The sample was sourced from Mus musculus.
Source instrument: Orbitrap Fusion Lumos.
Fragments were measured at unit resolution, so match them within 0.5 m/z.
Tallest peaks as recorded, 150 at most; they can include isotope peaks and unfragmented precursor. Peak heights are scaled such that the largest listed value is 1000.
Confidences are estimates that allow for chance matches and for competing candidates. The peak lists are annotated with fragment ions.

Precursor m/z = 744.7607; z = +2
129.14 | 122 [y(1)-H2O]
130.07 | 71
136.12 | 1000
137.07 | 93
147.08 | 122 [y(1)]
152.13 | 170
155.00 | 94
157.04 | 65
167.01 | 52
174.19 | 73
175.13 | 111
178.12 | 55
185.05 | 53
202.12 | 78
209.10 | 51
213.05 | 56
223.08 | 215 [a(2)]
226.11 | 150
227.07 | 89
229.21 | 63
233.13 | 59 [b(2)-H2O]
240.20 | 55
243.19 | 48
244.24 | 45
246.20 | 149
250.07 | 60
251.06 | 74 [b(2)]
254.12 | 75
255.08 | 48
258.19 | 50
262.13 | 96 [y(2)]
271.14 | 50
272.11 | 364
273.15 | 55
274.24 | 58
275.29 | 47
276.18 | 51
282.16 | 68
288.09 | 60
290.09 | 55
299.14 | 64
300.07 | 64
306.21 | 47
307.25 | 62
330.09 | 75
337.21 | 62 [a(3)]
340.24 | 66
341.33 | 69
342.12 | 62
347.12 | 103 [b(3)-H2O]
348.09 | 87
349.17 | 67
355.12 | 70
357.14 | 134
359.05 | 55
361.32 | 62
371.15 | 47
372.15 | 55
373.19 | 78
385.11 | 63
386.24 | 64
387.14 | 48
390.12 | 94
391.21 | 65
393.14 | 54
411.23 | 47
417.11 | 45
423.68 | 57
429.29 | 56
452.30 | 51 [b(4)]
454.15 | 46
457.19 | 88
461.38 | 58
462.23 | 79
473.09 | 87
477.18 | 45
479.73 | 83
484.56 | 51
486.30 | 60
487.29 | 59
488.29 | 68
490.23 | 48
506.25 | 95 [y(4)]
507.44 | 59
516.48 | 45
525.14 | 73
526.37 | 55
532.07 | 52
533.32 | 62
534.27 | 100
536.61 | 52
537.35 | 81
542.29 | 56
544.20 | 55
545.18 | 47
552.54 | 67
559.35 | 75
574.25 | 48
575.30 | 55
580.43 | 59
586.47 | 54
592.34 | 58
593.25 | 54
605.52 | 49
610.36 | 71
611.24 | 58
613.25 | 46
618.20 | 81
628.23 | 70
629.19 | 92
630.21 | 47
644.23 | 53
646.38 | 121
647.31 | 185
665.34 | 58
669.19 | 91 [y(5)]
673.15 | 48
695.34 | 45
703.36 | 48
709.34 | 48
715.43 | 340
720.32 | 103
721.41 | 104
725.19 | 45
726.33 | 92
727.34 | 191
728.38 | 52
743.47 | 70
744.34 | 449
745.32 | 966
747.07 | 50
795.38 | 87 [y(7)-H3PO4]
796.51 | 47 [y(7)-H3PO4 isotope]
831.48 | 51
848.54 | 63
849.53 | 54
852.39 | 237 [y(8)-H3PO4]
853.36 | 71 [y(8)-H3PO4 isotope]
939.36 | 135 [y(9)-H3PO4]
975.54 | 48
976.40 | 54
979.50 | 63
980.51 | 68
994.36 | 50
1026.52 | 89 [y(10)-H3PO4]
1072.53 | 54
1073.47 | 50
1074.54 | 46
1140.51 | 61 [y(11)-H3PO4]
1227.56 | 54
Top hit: YSNSSGGS[+79.9663]YDEDK (probable, 85%) / YSNSS[+79.9663]GGSYDEDK (outside chance, 10%)
The peaks do not settle the modification site.
PTMs: phosphorylation on S8 | Chemical formula: C57H82N15O30P | Calculated monoisotopic mass: 1487.5090 Da | Precursor error: -1.4 ppm | Cleavages seen: 6 of 12 | From protein: Protein furry homolog (Fry, E9Q8I9) | Position in protein: 1576-1588 | Species: Mus musculus | Neutral mass: 1487.507 Da | Order not fixed by the main ion series: Y1-S2, N3-S4, S5-S8, D10-E11